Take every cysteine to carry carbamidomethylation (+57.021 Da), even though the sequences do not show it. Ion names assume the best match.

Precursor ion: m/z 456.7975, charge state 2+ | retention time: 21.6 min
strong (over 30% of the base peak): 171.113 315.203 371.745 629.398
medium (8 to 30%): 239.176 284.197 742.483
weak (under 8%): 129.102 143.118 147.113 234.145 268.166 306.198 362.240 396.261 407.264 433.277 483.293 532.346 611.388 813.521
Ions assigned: 147.113 = y1 +K | 234.145 = y2 +S | 362.240 = y3 +K | 433.277 = y4 +A | 532.346 = y5 +V | 629.398 = y6 +P | 315.203 = y6++ | 742.483 = y7 +L | 371.745 = y7++ | 813.521 = y8 +A | 407.264 = y8++ | 171.113 = b2 +VA | 284.197 = b3 +L | 129.102 = y1-H2O | 611.388 = y6-H2O | 306.198 = y6-H2O++ | 143.118 = a2 | 268.166 = internal PVA | 396.261 = internal PVAK | 483.293 = internal PVAKS
Candidate peptides:
1. VALPVAKSK 99%
Formula: C42H77N11O11
Calculated mass: 911.5804 Da
Intensity explained: 96%
Order not fixed by the main ion series: none

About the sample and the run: Sample conditions: run type: standard. Method used for fragmentation: HCD. The sample consists of synthetic peptides.